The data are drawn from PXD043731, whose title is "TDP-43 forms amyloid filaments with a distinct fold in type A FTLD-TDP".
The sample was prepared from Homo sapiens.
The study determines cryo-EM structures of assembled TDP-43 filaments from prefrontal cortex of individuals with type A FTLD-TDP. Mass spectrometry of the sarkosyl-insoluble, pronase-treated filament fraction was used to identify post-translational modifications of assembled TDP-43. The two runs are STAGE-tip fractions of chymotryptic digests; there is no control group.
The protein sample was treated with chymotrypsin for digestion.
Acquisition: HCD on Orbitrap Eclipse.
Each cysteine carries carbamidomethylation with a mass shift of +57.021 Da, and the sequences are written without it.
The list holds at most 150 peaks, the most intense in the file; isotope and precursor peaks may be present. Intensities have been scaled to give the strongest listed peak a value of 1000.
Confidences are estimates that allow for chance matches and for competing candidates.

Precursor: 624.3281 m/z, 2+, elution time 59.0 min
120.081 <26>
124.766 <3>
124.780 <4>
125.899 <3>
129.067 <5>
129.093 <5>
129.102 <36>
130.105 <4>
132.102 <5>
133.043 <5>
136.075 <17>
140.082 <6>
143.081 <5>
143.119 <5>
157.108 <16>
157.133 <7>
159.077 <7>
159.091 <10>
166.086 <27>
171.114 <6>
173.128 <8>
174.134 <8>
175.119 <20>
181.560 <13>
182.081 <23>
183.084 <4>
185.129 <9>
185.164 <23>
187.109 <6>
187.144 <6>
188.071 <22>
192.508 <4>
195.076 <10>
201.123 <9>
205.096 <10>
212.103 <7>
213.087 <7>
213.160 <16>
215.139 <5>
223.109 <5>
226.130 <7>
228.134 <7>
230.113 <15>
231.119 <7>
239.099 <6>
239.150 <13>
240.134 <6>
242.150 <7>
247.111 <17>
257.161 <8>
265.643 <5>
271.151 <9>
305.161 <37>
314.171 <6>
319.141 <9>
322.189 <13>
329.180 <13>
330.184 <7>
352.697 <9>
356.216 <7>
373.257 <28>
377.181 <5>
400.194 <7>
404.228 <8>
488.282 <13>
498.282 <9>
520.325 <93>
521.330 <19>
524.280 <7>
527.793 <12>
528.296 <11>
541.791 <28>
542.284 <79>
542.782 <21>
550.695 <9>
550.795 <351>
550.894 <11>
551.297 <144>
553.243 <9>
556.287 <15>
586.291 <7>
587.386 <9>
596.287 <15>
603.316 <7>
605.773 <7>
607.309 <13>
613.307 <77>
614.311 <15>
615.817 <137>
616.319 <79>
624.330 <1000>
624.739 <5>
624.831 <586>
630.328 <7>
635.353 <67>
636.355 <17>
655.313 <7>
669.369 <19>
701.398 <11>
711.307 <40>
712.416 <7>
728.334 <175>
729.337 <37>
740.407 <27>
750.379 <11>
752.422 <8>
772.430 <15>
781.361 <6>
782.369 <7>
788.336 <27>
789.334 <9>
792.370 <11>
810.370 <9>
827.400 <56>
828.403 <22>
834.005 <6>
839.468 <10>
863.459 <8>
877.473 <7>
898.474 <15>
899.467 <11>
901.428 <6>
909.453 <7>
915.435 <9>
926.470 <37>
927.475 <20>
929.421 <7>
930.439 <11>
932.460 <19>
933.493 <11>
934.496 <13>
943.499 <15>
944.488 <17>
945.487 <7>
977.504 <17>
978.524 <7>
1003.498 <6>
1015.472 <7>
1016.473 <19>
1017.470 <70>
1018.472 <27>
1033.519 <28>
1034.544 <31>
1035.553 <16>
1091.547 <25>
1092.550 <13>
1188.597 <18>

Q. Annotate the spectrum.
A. [(166.086, "y1 +F"), (322.189, "y2 +R"), (520.325, "y4 +VV"), (635.353, "y5 +D"), (750.379, "y6 +D"), (863.459, "y7 +I"), (977.504, "y8 +N"), (1091.547, "y9 +N"), (271.151, "b2 +RN"), (498.282, "b4 +NI"), (613.307, "b5 +D"), (728.334, "b6 +D"), (827.400, "b7 +V"), (926.470, "b8 +V"), (541.791, "b9(2+) +R"), (305.161, "y2-17"), (404.228, "y3-17"), (596.287, "b5-17"), (711.307, "b6-17"), (810.370, "b7-17"), (909.453, "b8-17"), (898.474, "a8"), (615.817, "precursor-17(2+)"), (624.330, "precursor(2+)"), (314.171, "int DVV"), (120.081, "imm(F)"), (521.330, "y4 isotope"), (614.311, "b5 isotope"), (616.319, "precursor-17(2+) isotope"), (624.831, "precursor(2+) isotope"), (636.355, "y5 isotope"), (729.337, "b6 isotope"), (828.403, "b7 isotope"), (927.475, "b8 isotope"), (1092.550, "y9 isotope")]

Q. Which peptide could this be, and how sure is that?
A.
  RNNIDDVVRF | near certain